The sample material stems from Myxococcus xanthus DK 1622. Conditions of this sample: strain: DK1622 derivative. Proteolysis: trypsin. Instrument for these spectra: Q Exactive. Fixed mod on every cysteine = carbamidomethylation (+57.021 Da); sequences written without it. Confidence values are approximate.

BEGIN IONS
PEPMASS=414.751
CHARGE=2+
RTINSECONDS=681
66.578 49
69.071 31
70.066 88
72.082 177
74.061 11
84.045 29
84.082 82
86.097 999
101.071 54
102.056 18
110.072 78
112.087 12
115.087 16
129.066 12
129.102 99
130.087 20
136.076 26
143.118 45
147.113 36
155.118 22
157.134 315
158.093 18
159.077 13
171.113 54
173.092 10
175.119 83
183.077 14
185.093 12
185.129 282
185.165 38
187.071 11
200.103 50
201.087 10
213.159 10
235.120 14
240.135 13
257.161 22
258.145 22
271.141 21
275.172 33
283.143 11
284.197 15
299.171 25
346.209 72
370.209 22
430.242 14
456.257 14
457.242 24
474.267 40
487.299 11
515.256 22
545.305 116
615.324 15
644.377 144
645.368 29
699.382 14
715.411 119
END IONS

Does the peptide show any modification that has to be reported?
Negative.

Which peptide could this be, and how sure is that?
#1 IAVAQAQK (confidence 99%)

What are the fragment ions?
147.113: y1, 275.172: y2, 346.209: y3, 474.267: y4, 545.305: y5, 644.377: y6, 715.411: y7, 185.129: b2, 284.197: b3, 129.102: y1-H2O, 130.087: y1-NH3, 257.161: y2-H2O, 258.145: y2-NH3, 456.257: y4-H2O, 457.242: y4-NH3, 157.134: a2, 143.118: internal AV-CO, 171.113: internal AV, 200.103: internal AQ, 271.141: internal AQA, 299.171: internal VAQ, 370.209: internal AVAQ, 72.082: imm V, 84.045: imm Q-NH3, 84.082: imm K-NH3, 86.097: imm L/I, 101.071: imm Q

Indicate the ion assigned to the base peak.
The m/z 86.097 peak is imm L/I, meaning the immonium ion of leucine or isoleucine.